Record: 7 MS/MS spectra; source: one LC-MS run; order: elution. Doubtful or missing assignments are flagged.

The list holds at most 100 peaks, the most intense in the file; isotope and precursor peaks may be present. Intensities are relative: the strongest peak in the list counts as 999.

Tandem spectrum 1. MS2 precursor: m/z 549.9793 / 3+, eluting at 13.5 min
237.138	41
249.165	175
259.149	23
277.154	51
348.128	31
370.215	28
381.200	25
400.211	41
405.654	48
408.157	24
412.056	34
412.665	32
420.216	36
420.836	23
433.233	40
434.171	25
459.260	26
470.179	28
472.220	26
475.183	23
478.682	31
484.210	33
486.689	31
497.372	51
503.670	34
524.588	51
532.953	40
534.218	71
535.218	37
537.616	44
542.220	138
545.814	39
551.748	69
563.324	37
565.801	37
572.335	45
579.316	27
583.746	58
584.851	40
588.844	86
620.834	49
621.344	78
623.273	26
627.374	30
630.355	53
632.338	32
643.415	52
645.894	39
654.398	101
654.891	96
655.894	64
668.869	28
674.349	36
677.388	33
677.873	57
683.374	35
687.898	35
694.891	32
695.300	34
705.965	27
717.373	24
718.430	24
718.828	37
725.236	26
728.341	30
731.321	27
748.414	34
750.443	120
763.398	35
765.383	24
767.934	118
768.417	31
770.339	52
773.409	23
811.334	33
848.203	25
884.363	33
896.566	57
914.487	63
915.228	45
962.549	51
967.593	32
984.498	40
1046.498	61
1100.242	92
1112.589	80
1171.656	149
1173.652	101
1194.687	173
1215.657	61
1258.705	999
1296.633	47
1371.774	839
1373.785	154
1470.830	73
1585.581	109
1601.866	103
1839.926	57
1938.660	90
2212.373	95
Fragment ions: no ion series assigned
Possible sequences: unknown

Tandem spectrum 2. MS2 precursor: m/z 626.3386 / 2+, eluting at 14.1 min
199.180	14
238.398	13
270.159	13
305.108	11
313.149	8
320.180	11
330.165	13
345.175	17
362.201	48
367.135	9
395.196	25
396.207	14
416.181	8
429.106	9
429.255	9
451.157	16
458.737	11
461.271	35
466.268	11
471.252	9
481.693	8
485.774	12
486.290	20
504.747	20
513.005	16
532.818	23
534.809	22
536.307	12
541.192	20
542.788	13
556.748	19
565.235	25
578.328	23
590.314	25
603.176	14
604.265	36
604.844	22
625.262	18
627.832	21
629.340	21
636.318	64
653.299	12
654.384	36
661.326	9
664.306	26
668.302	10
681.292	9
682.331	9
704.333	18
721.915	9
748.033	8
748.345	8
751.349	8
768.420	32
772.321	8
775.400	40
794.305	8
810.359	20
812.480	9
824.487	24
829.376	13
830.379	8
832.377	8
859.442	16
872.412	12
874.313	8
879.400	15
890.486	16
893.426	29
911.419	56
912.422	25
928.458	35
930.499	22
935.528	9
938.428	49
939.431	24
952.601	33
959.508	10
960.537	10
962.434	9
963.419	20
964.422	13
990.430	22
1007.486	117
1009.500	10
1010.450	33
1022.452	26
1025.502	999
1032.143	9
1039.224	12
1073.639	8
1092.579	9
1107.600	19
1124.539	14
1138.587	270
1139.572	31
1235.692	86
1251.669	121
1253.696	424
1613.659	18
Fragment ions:
- y3 +SQK, 362.20
- y4 +V, 461.27
- y5 +E, 590.31
- y7 +AN, 775.40
- y8 +H(ox), 928.46
- y9 +P, 1025.50
- y10 +L, 1138.59
- b7(2+), 396.21
- b8 +V, 890.49
- y3-NH3, 345.18
- y8-NH3, 911.42
- y9-H2O, 1007.49
- y9-NH3(2+), 504.75
- b9-H2O, 959.51
- a2, 199.18
- precursor, 1251.67
- PH(ox)ANE internal, 565.24
- PH(ox)ANEV internal, 664.31
- y8-NH3 isotope, 912.42
Possible sequences: {"LLPH(ox)ANEVSQK": "65%", "LLP(ox)HANEVSQK": "5%", "another sequence or form": "30%"}

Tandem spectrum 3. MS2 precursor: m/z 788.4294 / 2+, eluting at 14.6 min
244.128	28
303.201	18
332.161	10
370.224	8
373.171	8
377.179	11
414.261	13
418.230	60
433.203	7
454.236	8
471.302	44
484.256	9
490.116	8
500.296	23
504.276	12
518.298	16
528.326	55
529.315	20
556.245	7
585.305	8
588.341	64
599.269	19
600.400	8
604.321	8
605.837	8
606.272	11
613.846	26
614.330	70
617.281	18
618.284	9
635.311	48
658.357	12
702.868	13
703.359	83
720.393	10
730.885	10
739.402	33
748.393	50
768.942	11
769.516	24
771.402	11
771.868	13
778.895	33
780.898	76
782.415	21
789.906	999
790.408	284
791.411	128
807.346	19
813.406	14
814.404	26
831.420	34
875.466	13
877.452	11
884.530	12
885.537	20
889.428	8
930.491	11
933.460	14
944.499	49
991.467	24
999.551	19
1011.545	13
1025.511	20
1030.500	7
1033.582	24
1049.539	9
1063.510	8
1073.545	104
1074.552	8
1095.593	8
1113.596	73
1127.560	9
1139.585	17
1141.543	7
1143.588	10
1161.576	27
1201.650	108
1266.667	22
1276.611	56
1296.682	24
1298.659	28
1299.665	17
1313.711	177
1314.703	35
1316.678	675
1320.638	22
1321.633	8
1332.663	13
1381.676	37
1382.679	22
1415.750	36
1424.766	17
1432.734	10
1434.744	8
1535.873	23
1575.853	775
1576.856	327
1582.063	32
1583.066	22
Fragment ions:
- y4, 471.30
- y7 +DLK(cam), 884.53
- y8 +D, 999.55
- y9 +N, 1113.60
- y10(2+) +L, 613.85
- y11 +S, 1313.71
- b7, 807.35
- y9-H2O, 1095.59
- y11-NH3, 1296.68
- b3-H2O, 332.16
- y11 isotope, 1314.70
Possible sequences: {"VYSLNDDLK(cam)PAKR": "25%", "VYSLNDDLKPAK(cam)R": "15%", "another sequence or form": "60%"}

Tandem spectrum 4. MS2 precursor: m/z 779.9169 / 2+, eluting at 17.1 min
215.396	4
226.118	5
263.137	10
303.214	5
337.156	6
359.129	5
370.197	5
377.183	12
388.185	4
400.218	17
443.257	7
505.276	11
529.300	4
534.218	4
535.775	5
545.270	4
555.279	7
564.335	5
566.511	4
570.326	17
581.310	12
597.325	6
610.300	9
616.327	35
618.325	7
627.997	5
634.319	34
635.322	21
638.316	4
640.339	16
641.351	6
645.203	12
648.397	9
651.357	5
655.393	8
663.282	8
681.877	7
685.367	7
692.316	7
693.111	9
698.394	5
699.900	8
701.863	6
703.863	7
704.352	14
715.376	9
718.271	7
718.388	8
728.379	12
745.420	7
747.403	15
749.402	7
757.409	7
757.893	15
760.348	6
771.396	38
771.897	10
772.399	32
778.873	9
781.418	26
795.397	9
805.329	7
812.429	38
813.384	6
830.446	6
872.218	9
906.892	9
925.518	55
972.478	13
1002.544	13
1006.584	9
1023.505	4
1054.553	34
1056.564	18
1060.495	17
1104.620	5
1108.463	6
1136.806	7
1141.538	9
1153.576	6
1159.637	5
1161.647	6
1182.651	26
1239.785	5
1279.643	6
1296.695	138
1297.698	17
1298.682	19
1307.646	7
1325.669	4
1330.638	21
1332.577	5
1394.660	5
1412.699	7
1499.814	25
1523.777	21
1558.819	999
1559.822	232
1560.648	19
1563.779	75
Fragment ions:
- y4, 400.22
- y6 +AV, 570.33
- y8 +QN, 812.43
- y9 +I, 925.52
- y10 +E, 1054.55
- y11 +K, 1182.65
- y12 +N, 1296.70
- y13(2+) +V, 698.39
- b2 +YV, 263.14
- b3 +N, 377.18
- b4 +K, 505.28
- b5 +E, 634.32
- b6 +I, 747.40
- y8-NH3, 795.40
- y12-NH3(2+), 640.34
- b8-NH3, 972.48
- precursor-NH3(2+), 771.40
- precursor, 1558.82
- b5 isotope, 635.32
- precursor-NH3(2+) isotope, 771.90
- y12 isotope, 1297.70
- precursor isotope, 1559.82
Possible sequences: {"YVNKEIQNAVN(-nh3)GVK": "60%", "YVNKEIQN(-nh3)AVNGVK": "5%", "another sequence or form": "35%"}

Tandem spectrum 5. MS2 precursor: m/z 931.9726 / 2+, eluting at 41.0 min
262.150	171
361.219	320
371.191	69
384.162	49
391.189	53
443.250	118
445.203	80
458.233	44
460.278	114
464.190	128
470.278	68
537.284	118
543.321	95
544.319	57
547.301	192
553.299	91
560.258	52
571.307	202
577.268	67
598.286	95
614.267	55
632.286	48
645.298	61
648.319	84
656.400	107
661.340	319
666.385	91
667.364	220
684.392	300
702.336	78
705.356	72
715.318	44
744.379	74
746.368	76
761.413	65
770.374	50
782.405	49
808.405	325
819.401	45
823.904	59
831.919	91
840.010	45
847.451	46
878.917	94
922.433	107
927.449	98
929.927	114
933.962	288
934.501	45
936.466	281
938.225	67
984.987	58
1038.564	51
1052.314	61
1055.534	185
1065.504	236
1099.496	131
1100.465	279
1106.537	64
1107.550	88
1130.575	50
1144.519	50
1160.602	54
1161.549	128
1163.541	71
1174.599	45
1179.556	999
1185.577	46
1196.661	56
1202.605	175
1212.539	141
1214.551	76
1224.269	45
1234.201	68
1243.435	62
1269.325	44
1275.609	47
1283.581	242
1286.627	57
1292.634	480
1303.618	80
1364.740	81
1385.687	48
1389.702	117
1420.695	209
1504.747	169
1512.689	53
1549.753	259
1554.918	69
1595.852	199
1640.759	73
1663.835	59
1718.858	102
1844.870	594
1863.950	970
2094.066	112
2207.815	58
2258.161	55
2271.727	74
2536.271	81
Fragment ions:
- y2 +SR, 262.15
- y3 +V, 361.22
- y4 +W, 547.30
- y5 +N, 661.34
- y6 +F, 808.41
- y7 +Q, 936.47
- y8 +E, 1065.50
- y9 +N, 1179.56
- y10 +L, 1292.63
- y11 +Q, 1420.70
- y13(2+) +LE, 831.92
- b4, 443.25
- b5 +Q, 571.31
- b6 +L, 684.39
- b9 +NEQ, 1055.53
- b10 +F, 1202.61
- y9-H2O, 1161.55
- y10-NH3, 1275.61
- y11-NH3(2+), 702.34
- b5-H2O, 553.30
- b6-H2O, 666.39
- b6-NH3, 667.36
- b10-NH3, 1185.58
- a6, 656.40
- LEQ internal, 371.19
Possible sequences: {"SLLEQLNEQFNWVSR": "99%"}

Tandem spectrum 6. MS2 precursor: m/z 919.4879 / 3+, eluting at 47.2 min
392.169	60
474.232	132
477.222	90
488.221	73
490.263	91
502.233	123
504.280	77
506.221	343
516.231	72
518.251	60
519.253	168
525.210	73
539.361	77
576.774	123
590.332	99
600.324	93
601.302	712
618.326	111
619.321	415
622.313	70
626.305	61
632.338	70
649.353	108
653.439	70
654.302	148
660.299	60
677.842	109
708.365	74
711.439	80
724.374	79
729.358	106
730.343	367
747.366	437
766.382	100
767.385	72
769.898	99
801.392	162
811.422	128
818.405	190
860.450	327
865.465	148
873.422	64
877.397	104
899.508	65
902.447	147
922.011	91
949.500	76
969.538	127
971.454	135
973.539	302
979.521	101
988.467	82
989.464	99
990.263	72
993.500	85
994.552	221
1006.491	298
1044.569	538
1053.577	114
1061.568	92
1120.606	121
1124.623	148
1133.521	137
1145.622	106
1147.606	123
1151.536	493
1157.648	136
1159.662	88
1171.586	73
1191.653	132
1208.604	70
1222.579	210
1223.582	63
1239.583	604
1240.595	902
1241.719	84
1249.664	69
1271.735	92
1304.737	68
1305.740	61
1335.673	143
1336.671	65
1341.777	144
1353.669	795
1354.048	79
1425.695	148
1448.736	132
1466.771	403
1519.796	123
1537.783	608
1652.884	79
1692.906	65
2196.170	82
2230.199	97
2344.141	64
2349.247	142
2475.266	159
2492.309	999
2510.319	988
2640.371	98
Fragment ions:
- y13, 1466.77
- y22(2+), 1171.59
- y23(2+) +R, 1249.66
- b19(2+), 1053.58
- b21(2+) +AL, 1145.62
- y6-H2O, 632.34
- y13-H2O, 1448.74
- b19-H2O(2+), 1044.57
Possible sequences: {"TRRPGEPPLDLGSIPWLGYALDFGK at M+1": "40%", "another sequence or form": "60%"}

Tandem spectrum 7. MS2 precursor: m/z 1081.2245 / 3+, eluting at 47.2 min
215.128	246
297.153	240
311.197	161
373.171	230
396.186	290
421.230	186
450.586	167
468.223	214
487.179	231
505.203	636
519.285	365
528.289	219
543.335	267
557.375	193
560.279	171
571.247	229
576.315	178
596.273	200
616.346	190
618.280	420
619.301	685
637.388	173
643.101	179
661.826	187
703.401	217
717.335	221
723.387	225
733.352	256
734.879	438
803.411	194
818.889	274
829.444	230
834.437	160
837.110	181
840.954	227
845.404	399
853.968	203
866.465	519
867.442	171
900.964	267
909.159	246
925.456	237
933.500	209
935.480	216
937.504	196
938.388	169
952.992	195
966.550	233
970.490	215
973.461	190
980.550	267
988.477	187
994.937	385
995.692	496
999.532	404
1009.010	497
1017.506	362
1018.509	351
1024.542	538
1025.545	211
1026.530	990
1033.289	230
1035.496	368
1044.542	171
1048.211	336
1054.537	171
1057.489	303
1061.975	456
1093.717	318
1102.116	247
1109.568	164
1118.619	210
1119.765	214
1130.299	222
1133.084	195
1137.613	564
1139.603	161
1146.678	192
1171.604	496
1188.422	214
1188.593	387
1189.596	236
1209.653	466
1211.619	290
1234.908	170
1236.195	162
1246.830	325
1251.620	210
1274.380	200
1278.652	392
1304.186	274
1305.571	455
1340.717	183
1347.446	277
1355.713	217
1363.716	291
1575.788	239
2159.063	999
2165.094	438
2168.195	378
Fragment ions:
- y5, 519.29
- y7 +AL, 703.40
- y8 +Y, 866.47
- y9 +A, 937.50
- y10 +S, 1024.54
- y11 +I, 1137.61
- b4, 505.20
- b5 +L, 618.28
- b10, 1188.59
- y19-NH3(2+), 970.49
- y25-NH3(2+), 1304.19
- b9-H2O, 1057.49
- y10 isotope, 1025.55
- b10 isotope, 1189.60
Possible sequences: {"(cam)-ADNFLLENTLPAQSTFTLAISAYALSLGDK": "35%", "another sequence or form": "65%"}

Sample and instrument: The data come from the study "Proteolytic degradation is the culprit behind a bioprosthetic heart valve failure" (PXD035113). Sample: Homo sapiens. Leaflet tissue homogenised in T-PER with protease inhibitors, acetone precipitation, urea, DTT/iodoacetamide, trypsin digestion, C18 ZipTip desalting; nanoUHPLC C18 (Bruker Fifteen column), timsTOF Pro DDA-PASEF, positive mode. The protease used was trypsin.